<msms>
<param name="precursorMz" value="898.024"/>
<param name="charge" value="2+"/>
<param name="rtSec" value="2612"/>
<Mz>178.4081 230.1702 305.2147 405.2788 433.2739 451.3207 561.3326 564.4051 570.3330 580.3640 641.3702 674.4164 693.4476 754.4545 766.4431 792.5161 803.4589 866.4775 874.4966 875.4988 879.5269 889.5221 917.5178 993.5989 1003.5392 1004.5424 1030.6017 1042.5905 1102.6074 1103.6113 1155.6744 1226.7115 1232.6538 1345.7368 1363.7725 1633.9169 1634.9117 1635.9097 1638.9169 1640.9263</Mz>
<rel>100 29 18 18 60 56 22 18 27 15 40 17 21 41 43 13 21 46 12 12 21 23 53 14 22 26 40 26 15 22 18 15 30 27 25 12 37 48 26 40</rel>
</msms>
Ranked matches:
1. (tmtpro)-QQLEAEVELK(tmtpro) (almost certain, 99%)
Formula: C67[13C]14H137N15[15N]4O25 | Calculated mass: 1794.0384 Da | Backbone bonds with an ion: 9 of 9 | Organism: Homo sapiens | Measured neutral mass: 1794.033 Da
Peak annotations:
- 305.21: cleaved tag
- 405.28: a1
- 433.27: b1
- 451.32: y1
- 561.33: b2
- 564.41: y2
- 674.42: b3
- 693.45: y3
- 792.52: y4
- 803.46: b4
- 874.50: b5
- 875.50: b5 M+1
- 889.52: parent-NH3^2+
- 1003.54: b6
- 1004.54: b6 M+1
- 1102.61: b7

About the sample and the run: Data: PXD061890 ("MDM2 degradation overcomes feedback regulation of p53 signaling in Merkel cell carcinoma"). The sample was sourced from Homo sapiens. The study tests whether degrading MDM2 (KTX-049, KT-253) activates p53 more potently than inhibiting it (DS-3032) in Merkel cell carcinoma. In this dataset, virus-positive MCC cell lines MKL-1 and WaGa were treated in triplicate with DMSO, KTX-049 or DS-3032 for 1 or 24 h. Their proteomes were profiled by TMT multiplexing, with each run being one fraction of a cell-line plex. Cleavage enzyme: trypsin. Run on Orbitrap Fusion Lumos, fragmented with HCD.